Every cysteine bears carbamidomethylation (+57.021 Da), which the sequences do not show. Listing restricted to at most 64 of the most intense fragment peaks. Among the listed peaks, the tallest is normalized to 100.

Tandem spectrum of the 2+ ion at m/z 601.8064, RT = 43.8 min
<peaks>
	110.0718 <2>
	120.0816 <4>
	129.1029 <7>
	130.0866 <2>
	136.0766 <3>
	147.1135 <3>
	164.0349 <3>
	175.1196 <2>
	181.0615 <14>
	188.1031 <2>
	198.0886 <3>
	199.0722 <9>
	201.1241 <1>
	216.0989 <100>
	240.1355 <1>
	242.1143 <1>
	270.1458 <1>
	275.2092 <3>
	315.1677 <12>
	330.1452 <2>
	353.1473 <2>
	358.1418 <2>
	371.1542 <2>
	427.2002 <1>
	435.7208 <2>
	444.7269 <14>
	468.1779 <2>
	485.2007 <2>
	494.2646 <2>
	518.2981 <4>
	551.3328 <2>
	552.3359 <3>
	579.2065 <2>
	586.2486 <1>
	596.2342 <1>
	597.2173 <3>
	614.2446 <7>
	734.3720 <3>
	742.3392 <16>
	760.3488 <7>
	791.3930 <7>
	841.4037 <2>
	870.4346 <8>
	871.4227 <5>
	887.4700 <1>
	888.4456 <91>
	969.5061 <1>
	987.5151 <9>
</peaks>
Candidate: SQVPGSENEKK (confidence 99%)
Formula: C49H83N15O20; Calculated monoisotopic mass: 1201.5939 Da; Mass error: +3.6 ppm; Share of listed intensity explained: 79%; Backbone bonds with an ion: 7 of 10; Protein's organism: Homo sapiens; Residues the ladder does not order: S1-Q2, S6-E7, N8-E9
Explained peaks:
<peaks>
	110.0718 <2> <?>
	120.0816 <4> <?>
	129.1029 <7> <y1-H2O>
	130.0866 <2> <y1-NH3>
	136.0766 <3> <?>
	147.1135 <3> <y1>
	164.0349 <3> <?>
	175.1196 <2> <?>
	181.0615 <14> <?>
	188.1031 <2> <a2>
	198.0886 <3> <b2-H2O>
	199.0722 <9> <b2-NH3>
	201.1241 <1> <?>
	216.0989 <100> <b2>
	240.1355 <1> <?>
	242.1143 <1> <internal PGS>
	270.1458 <1> <?>
	275.2092 <3> <y2>
	315.1677 <12> <b3>
	330.1452 <2> <?>
	353.1473 <2> <?>
	358.1418 <2> <?>
	371.1542 <2> <?>
	427.2002 <1> <?>
	435.7208 <2> <y8-H2O++>
	444.7269 <14> <y8++>
	468.1779 <2> <?>
	485.2007 <2> <internal PGSEN>
	494.2646 <2> <y9++>
	518.2981 <4> <y4>
	551.3328 <2> <?>
	552.3359 <3> <?>
	579.2065 <2> <?>
	586.2486 <1> <?>
	596.2342 <1> <?>
	597.2173 <3> <?>
	614.2446 <7> <internal PGSENE>
	734.3720 <3> <y6>
	742.3392 <16> <?>
	760.3488 <7> <?>
	791.3930 <7> <y7>
	841.4037 <2> <?>
	870.4346 <8> <y8-H2O>
	871.4227 <5> <y8-NH3>
	887.4700 <1> <?>
	888.4456 <91> <y8>
	969.5061 <1> <y9-H2O>
	987.5151 <9> <y9>
</peaks>

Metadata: Sample organism: Homo sapiens. The fragmentation method was HCD.